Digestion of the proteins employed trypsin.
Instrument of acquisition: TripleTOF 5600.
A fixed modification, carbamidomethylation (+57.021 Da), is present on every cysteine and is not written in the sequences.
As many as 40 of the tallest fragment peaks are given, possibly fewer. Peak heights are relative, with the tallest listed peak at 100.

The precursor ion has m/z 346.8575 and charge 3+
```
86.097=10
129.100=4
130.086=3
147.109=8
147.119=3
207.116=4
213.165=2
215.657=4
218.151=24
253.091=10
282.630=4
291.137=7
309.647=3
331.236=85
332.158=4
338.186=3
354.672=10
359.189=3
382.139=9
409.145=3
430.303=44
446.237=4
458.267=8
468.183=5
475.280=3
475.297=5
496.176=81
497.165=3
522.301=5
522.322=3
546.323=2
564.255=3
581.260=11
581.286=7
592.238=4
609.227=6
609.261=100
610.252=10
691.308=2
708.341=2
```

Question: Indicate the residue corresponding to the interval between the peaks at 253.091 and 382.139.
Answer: Observed difference: 129.048. Matching residue: glutamate (E). Residue mass: 129.043.

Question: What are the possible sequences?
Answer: DHENIVIAK
Certainty: 0.99

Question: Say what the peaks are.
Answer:
immonium L/I	86.097
y1-NH3	130.086
y4²⁺	215.657
y2	218.151
b2	253.091
y3	331.236
b6²⁺	354.672
b3	382.139
y4	430.303
a4	468.183
b4	496.176
b5-NH3	592.238
b5	609.261
b6-NH3	691.308
b6	708.341

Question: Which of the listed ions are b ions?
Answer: b2, b3, b4, b5 and b6.

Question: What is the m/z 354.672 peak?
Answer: The ion b6²⁺ gives the peak at m/z 354.672; it corresponds to the first 6 residues (DHENIV), charge 2+.

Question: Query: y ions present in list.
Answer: y2, y3 and y4.